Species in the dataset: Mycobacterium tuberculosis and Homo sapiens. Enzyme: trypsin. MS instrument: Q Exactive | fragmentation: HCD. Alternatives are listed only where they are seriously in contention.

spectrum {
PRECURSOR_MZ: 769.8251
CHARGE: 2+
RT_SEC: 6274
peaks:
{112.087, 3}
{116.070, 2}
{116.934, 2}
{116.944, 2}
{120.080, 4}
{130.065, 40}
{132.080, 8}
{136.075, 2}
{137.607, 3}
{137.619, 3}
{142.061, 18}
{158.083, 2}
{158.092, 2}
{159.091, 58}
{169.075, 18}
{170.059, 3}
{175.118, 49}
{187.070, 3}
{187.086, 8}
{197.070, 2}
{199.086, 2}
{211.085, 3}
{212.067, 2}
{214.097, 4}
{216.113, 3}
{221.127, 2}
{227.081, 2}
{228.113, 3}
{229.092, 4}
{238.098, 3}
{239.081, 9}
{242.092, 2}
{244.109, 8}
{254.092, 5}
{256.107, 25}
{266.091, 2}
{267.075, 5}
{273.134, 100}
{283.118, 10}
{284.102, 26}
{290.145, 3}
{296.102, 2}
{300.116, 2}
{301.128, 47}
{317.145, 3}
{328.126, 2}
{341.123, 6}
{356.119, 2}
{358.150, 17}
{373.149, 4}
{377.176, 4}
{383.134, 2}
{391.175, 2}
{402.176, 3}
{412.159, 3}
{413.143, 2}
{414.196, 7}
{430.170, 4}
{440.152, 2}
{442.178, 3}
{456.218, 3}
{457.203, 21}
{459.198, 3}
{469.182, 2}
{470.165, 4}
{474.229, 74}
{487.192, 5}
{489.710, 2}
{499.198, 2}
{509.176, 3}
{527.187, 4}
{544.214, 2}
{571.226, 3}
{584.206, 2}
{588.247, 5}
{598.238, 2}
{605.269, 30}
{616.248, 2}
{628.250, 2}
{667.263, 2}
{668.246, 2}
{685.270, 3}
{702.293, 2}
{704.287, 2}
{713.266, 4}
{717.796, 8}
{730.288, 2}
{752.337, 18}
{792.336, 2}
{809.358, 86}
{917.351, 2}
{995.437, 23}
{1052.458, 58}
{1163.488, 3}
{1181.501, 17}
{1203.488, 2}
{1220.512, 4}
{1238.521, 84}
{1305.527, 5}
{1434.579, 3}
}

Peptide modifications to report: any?
Nope.

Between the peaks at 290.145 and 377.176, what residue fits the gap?
Spacing 87.031 -> serine (S), residue mass 87.032.

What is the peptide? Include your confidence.
NWGEGWGFMPSDR, high

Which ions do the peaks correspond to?
112.087 (immonium R-NH3), 120.080 (immonium F), 158.092 (y1-NH3), 159.091 (immonium W), 175.118 (y1), 187.070 (int GE), 216.113 (int WG-CO), 244.109 (int WG), 273.134 (a2), 283.118 (b2-H2O), 284.102 (b2-NH3), 290.145 (y2), 300.116 (int PSD), 301.128 (b2), 341.123 (b3-NH3), 358.150 (b3), 373.149 (int WGE), 377.176 (y3), 391.175 (int WGF), 430.170 (int WGEG), 456.218 (y4-H2O), 457.203 (y4-NH3), 459.198 (a4), 469.182 (b4-H2O), 470.165 (b4-NH3), 474.229 (y4), 487.192 (b4), 489.710 (y8-NH3 2+), 527.187 (b5-NH3), 544.214 (b5), 588.247 (y5-NH3), 605.269 (y5), 702.293 (a6), 704.287 (y12-NH3 2+), 713.266 (b6-NH3), 730.288 (b6), 752.337 (y6), 792.336 (y7-NH3), 809.358 (y7), 917.351 (b8-NH3), 995.437 (y8), 1052.458 (y9), 1163.488 (y10-H2O), 1181.501 (y10), 1220.512 (y11-H2O), 1238.521 (y11)

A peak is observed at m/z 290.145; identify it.
m/z 290.145 is due to y2, that is, the last 2 residues (DR), charge 1+.

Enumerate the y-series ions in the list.
y1, y2, y3, y4, y5, y6, y7, y8, y9, y10 and y11.

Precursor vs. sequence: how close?
Using the theoretical m/z of 769.8277, one obtains an error of -3.4 ppm.

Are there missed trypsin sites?
The peptide contains none.